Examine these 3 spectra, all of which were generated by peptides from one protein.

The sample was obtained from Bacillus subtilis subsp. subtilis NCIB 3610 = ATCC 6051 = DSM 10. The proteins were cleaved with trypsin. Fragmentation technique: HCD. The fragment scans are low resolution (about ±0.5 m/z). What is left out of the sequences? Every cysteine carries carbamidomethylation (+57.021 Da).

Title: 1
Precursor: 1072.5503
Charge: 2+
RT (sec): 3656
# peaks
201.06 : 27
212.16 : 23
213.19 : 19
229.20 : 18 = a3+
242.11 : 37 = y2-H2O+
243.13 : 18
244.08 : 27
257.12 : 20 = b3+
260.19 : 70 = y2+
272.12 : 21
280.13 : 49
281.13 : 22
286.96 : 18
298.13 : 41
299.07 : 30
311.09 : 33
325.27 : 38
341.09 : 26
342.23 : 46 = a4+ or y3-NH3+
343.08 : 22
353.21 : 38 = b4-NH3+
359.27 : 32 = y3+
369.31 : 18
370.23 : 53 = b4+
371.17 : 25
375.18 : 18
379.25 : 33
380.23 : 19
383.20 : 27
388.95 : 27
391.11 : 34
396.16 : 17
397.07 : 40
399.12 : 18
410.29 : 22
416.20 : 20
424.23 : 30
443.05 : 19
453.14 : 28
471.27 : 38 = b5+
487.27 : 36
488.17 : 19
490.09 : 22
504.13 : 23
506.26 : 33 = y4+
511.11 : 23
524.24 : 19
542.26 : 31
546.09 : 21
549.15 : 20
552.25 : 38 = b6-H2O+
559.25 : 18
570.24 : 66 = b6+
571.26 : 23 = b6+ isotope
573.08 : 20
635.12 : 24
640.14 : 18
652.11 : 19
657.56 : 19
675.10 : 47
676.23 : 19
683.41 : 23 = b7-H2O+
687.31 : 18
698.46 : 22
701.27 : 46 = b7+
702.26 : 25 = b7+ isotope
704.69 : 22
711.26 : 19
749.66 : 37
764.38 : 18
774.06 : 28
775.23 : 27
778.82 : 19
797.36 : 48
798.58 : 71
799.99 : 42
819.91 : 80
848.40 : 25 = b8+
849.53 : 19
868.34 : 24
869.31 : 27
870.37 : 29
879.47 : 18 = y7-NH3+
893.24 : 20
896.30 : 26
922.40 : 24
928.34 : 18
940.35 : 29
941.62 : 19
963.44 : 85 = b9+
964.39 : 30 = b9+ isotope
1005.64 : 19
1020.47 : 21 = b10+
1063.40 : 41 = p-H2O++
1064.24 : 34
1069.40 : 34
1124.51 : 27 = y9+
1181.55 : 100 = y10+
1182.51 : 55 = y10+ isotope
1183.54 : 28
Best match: KAGLTVMFDGPMFNEFVIK
How sure: 0.99

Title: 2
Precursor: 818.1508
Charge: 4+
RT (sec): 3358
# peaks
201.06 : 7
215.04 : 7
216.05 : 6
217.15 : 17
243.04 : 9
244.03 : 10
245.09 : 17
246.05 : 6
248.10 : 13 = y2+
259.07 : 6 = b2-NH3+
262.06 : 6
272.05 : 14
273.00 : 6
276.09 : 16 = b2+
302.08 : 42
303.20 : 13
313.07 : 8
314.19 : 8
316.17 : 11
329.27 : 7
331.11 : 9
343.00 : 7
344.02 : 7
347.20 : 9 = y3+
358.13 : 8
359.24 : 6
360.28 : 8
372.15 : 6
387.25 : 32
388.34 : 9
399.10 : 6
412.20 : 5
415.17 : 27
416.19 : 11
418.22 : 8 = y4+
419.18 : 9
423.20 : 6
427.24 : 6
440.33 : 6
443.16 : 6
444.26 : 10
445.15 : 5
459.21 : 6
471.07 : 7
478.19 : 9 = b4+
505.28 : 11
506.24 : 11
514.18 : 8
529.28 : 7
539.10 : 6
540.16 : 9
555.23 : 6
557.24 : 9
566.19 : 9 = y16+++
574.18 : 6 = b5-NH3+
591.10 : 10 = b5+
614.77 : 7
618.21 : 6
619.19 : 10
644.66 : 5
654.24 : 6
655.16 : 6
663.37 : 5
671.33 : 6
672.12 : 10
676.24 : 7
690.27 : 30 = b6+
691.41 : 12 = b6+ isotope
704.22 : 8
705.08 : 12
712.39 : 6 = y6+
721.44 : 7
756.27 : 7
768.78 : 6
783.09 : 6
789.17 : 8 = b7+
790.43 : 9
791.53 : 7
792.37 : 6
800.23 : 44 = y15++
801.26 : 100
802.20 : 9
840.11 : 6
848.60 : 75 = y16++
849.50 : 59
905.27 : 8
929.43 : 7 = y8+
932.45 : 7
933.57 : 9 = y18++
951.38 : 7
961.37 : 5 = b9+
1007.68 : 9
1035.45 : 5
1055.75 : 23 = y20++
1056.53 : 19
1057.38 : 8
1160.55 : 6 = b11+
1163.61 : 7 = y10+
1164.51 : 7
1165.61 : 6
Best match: FQSDIVVGDAQPFGIPSAYGGPHCGFFAVTK
How sure: 0.99

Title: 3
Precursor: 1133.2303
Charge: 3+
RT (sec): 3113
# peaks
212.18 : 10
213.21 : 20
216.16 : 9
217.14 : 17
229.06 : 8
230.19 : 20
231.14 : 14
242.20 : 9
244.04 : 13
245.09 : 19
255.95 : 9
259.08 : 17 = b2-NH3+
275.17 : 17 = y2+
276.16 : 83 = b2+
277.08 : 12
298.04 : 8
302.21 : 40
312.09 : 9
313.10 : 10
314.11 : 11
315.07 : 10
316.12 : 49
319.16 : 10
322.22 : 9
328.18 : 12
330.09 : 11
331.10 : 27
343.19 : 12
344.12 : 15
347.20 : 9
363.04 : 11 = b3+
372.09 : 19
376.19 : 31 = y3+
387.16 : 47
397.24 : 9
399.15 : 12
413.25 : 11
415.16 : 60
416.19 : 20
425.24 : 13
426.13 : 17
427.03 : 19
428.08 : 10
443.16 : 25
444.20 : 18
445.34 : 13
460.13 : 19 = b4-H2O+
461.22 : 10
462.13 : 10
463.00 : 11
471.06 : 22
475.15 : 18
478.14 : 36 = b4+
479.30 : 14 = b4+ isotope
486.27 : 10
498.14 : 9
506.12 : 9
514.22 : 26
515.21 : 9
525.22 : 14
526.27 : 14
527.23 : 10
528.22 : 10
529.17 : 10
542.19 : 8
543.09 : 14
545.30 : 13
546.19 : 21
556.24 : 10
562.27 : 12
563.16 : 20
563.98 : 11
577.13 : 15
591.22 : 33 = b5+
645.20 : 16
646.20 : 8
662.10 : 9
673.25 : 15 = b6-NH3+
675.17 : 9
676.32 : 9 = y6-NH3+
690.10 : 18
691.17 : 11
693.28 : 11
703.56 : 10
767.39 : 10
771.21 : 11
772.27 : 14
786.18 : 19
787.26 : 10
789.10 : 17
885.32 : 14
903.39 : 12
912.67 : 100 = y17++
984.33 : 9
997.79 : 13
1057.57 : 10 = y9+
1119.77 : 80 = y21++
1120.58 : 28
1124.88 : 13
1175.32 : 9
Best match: FQSDIVVGDAQPFGIPSAYGGPHCGFFAVTKK
How sure: 0.99

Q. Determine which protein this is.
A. Probable glycine dehydrogenase (decarboxylating) subunit 1 (gcvPA, P54376).

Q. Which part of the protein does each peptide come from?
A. FQSDIVVGDAQPFGIPSAYGGPHCGFFAVTK (255-285), FQSDIVVGDAQPFGIPSAYGGPHCGFFAVTKK (255-286), KAGLTVMFDGPMFNEFVIK (371-389).

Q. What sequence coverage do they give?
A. covered=51; length=448 residues; coverage=11%